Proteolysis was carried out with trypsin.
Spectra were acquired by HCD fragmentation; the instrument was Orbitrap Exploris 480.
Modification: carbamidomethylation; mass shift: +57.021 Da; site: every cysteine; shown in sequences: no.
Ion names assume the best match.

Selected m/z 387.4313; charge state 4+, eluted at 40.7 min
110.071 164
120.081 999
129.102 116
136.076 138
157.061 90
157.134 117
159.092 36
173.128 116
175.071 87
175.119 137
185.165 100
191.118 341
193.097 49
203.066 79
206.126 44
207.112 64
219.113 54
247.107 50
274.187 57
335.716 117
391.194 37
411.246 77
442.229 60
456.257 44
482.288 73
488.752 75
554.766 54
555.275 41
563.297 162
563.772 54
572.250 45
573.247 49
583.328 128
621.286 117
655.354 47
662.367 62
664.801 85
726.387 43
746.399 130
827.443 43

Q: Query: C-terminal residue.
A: Arginine, R.

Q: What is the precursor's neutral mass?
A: Multiplying (m/z − 1.00728) by 4 gives a neutral mass of 1545.696 Da.

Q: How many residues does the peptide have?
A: A total of 13 residues.

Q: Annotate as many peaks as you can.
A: H immonium (110.071); F immonium (120.081); Y immonium (136.076); internal SD-CO (175.071); y1 (175.119); a2 (191.118); internal SD (203.066); y3++ (206.126); b2 (219.113); y2 (274.187); y3 (411.246); y7++ (442.229); y4 (482.288); y9-H2O++ (554.766); y9++ (563.772); y5 (583.328); y10++ (621.286); y11++ (664.801); y6 (746.399)

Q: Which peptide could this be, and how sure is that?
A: AFSDENHYTAHVR
Confidence in the match: 0.99
Other candidates: none in contention

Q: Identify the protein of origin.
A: IclR family transcriptional regulator (pRL110420, Q1M5W6, Rhizobium johnstonii), residues 252 to 264; number of other genes with the same peptide: 17.

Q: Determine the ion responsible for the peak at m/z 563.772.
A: m/z 563.772 is due to y9++, that is, the last 9 residues (ENHYTAHVR), charge 2+.

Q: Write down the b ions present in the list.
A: b2.

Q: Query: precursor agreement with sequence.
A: The deviation from the calculated m/z of 387.4313 is 0.0 ppm.